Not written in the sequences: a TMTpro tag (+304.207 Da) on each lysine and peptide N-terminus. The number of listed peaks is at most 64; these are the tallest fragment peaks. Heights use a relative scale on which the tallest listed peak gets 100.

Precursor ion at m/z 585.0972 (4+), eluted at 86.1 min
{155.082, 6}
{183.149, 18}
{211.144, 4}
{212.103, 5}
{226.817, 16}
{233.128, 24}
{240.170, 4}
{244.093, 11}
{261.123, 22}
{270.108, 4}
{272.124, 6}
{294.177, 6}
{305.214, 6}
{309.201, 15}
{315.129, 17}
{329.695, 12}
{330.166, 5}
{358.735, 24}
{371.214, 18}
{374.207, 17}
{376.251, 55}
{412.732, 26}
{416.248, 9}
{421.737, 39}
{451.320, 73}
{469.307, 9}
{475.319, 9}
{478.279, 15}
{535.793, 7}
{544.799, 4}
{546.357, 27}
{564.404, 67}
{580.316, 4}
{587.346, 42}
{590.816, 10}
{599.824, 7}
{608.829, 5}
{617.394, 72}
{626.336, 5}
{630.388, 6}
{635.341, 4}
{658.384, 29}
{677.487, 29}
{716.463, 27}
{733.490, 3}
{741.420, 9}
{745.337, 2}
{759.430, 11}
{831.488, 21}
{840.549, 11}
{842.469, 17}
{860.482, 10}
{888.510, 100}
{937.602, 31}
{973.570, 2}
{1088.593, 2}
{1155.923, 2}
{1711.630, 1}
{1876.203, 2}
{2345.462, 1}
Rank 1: APNATTIDAGAIPYLLK
Estimated confidence: 99%
Precursor mass error: -0.2 ppm | Protein: Protein translocase subunit SecD (secD, Q6MKZ2) | Location: 262-278 | Observed mass: 2336.360 Da | Order not shown by the fragments: P2-N3, A9-I12
Assigned peaks: 183.149 internal-IP-CO | 211.144 internal-IP | 212.103 internal-PN | 233.128 internal-PY-CO | 244.093 internal-DAG | 261.123 internal-PY | 305.214 tag ion | 315.129 internal-DAGA | 330.166 internal-TID | 374.207 internal-IPY | 376.251 b1 | 451.320 y1 | 469.307 y5²⁺ | 564.404 y2 | 587.346 b3 | 630.388 a4 | 658.384 b4 | 677.487 y3 | 741.420 b5-H2O | 759.430 b5 | 831.488 y13-H2O²⁺ | 840.549 y4 | 842.469 b6-H2O | 860.482 b6 | 937.602 y5 | 973.570 b7 | 1088.593 b8

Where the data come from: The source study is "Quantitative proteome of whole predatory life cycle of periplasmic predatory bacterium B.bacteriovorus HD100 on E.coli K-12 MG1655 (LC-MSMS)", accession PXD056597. Source species: Bdellovibrio bacteriovorus HD100. Sample conditions: strain: HD100 and K-12 MG1655; material: cell pellet; genotype: wild type; medium: Ca/HEPES buffer. The peptides result from digestion with trypsin. Measurements were performed with Orbitrap Fusion Lumos as the instrument.